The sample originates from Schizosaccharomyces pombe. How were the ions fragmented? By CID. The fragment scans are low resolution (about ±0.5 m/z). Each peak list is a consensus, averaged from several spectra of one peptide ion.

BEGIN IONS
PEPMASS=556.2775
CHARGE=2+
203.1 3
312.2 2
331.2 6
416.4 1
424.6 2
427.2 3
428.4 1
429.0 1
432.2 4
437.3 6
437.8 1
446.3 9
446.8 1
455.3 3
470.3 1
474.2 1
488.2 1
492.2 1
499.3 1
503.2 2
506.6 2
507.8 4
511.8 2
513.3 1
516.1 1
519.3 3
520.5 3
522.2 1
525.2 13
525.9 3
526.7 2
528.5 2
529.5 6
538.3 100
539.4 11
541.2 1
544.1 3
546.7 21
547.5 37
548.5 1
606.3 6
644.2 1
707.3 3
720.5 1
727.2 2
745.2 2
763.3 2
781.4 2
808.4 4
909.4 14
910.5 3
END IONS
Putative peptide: TTTTTSSTPSK
P(correct): 99%
Chemical formula: C44H78N12O21 | Calculated mass: 1110.5404 Da | Bonds covered: 7 of 10 | Protein match: Transcription elongation factor S-II (tfs1, P49373) | Location: 86-96 | Species: Schizosaccharomyces pombe | Order not shown by the fragments: P9-K11
Annotated peaks: b2 203.1 | y3 331.2 | y4 432.2 | y9-H2O++ 446.3 | y9++ 455.3 | y5 519.3 | p-H2O++ 547.5 | y6 606.3 | y7 707.3 | y8 808.4 | y9 909.4 | y9 M+1 910.5